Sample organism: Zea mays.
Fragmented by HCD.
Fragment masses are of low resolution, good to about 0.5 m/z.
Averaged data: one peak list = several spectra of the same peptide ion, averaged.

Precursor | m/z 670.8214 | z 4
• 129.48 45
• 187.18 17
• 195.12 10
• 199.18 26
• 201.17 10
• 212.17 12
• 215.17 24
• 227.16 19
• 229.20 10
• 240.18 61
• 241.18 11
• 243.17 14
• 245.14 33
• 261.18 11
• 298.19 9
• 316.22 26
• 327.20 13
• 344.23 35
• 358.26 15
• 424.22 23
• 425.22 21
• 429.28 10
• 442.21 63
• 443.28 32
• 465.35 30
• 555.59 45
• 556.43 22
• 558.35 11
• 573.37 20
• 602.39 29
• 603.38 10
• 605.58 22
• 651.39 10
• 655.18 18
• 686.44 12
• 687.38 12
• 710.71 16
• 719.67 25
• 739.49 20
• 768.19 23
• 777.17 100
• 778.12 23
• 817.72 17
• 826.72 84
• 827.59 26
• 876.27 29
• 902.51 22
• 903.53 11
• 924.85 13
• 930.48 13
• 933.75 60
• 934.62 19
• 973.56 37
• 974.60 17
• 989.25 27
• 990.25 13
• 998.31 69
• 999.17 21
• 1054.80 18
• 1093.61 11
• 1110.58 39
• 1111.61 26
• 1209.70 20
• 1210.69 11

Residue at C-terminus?
Lysine, symbol K.

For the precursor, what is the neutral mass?
From (m/z − 1.00728) × 4 we get 2679.256 Da.

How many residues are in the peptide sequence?
Length: 23 residues.

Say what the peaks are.
777.17: y13++, 826.72: y14++, 998.31: y17++, 442.21: b4-H2O+, 240.18: b2-H2O+, 933.75: y16++, 1110.58: y9+, 973.56: y8+, 465.35: y4+, 602.39: y5+, 876.27: y15++, 1111.61: y9+ 13C, 719.67: y12++, 902.51: y7+, 605.58: y10++, 573.37: b5+, 1209.70: y10+, 739.49: y6+, 655.18: y11++, 1054.80: y18++, 974.60: y8+ 13C, 243.17: y2-H2O+, 930.48: b8+, 327.20: b3-H2O+, 686.44: b6+, 903.53: y7+ 13C, 261.18: y2+, 1093.61: y9-NH3+, 603.38: y5+ 13C

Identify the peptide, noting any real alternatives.
EQSDLIEDVVDEVVHAYHHGFNK (confidence 99%)

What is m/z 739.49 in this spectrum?
m/z 739.49 is due to y6+, that is, the last 6 residues (HHGFNK), charge 1+.

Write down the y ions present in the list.
y2, y4, y5, y6, y7, y8, y9, y10, y11, y12, y13, y14, y15, y16, y17 and y18.

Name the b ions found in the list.
b5, b6 and b8.